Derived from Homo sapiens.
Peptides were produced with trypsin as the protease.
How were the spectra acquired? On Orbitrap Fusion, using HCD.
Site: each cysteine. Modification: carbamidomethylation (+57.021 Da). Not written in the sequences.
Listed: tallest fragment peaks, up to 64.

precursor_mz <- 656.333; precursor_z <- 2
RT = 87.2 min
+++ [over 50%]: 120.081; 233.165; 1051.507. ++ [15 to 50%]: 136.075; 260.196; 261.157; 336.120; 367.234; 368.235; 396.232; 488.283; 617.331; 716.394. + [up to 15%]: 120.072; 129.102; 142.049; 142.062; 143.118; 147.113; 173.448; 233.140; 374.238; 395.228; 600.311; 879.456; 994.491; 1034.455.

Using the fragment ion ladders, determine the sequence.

Precursor at m/z 656.333 and 2+, hence neutral mass 1310.651 Da.

y series, read from the C-terminus, beginning at water plus a proton (19.018):
y1 147.113: +128.095 = K
y3 374.238: +227.125 = tentatively A + R, or L/I + N, or Q + V, order unknown
y4 488.283: +114.045 = N
y5 617.331: +129.048 = E
y6 716.394: +99.063 = V
y7 879.456: +163.062 = Y
y8 994.491: +115.035 = D
Whole peptide (MH+) minus the last y ion: 317.17 = a stretch that the mass alone does not identify

Reading the b ions from the N-terminus, with a proton (1.007) as the start:
b2 261.157: +260.150 = tentatively F + L/I, order unknown
b? 1051.507: +790.350 = a stretch that the mass alone does not identify
Mass difference, last b ion to MH+ minus H2O: 242.14 = tentatively E + L/I, or K + N, order unknown

Joining the ladders at b 261.157 and y 994.491: 57.02 = G
Joining the ladders at b 1051.507 and y 374.238: 113.08 = L/I
Joining the ladders at b 1051.507 and y 147.113: 114.05 = N

Putting the steps together: [260.150]GDYVENLNK. This is not a full sequence. L = Leu or Ile.

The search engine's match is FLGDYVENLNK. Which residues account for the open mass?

The gap of 260.150 is FL, calculated 260.152.
Its calculated mass is 1310.651 Da, and the precursor gives 1310.651.

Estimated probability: 99%
Peak annotations: [(120.081, "imm. F"), (129.102, "y1-H2O"), (136.075, "imm. Y"), (147.113, "y1"), (233.165, "a2"), (261.157, "b2"), (336.120, "GDY internal"), (374.238, "y3"), (488.283, "y4"), (617.331, "y5"), (716.394, "y6"), (879.456, "y7"), (994.491, "y8"), (1051.507, "b9")]